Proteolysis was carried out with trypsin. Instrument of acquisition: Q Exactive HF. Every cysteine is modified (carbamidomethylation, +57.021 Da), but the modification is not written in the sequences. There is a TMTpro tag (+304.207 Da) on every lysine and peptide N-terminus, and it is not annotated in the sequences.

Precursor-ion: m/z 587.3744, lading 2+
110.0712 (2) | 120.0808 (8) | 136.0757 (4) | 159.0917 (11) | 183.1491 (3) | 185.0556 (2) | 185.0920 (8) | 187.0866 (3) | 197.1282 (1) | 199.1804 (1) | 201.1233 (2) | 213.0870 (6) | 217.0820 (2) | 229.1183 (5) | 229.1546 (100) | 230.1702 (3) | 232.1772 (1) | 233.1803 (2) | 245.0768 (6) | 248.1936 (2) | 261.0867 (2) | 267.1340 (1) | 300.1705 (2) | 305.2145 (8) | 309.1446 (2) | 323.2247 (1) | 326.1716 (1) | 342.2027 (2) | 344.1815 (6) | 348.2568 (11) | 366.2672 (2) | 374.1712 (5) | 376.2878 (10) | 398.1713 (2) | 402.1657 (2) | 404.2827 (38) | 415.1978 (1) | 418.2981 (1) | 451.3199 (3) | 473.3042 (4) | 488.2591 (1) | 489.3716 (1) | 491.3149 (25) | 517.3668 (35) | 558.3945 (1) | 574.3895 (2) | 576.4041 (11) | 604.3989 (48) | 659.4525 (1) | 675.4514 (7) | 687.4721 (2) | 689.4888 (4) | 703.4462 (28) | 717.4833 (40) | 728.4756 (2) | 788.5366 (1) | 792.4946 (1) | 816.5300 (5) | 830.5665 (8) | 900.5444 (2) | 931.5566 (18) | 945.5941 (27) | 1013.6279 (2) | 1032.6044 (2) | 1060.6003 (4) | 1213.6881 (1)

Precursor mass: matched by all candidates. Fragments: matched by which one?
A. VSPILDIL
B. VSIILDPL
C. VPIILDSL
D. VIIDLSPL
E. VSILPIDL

(B)

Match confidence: very strong
Fragment ions: int DP-CO 185.0920 | int SI 201.1233 | int DP 213.0870 | int LD 229.1183 | y(2)+ 229.1546 | whole tag 305.2145 | y(3)-H2O+ 326.1716 | int ILD 342.2027 | y(3)+ 344.1815 | a(1)+ 376.2878 | b(1)+ 404.2827 | b(2)-H2O+ 473.3042 | b(2)+ 491.3149 | a(3)+ 576.4041 | b(3)+ 604.3989 | a(4)+ 689.4888 | b(4)+ 717.4833 | b(5)+ 830.5665 | b(6)+ 945.5941